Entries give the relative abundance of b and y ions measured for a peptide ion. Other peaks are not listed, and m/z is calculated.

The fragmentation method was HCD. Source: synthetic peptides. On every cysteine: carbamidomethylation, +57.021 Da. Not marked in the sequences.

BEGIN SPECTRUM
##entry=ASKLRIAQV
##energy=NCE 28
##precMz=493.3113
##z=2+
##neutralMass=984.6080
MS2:
118.086: 14.0 [y1]
159.076: 19.0 [b2]
246.145: 20.0 [y2]
278.682: 3.0 [b5²⁺]
287.171: 6.0 [b3]
317.182: 5.0 [y3]
335.224: 4.0 [b6²⁺]
370.742: 11.0 [b7²⁺]
400.255: 13.0 [b4]
414.277: 73.0 [y7²⁺]
430.266: 3.0 [y4]
434.772: 88.0 [b8²⁺]
457.793: 61.0 [y8²⁺]
556.357: 18.0 [b5]
586.367: 40.0 [y5]
669.441: 23.0 [b6]
699.451: 100.0 [y6]
740.478: 60.0 [b7]
827.546: 37.0 [y7]
868.536: 33.0 [b8]
914.578: 9.0 [y8]
END SPECTRUM

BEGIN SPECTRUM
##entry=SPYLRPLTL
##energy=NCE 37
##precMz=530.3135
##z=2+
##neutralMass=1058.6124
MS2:
132.102: 40.0 [y1]
185.092: 26.0 [b2]
233.150: 15.0 [y2]
309.174: 3.0 [b5²⁺]
348.155: 9.0 [b3]
357.700: 1.0 [b6²⁺]
443.286: 10.0 [y4]
461.239: 2.0 [b4]
486.797: 6.0 [y8²⁺]
599.388: 31.0 [y5]
617.341: 9.0 [b5]
712.472: 67.0 [y6]
714.393: 2.0 [b6]
827.477: 6.0 [b7]
875.535: 100.0 [y7]
972.588: 7.0 [y8]
END SPECTRUM

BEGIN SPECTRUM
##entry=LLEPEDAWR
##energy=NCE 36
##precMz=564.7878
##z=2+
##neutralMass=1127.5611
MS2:
175.119: 13.0 [y1]
227.175: 36.0 [b2]
356.218: 2.0 [b3]
361.198: 8.0 [y2]
387.182: 15.0 [y6²⁺]
432.235: 31.0 [y3]
547.262: 20.0 [y4]
676.305: 16.0 [y5]
773.358: 100.0 [y6]
902.400: 31.0 [y7]
1015.484: 6.0 [y8]
END SPECTRUM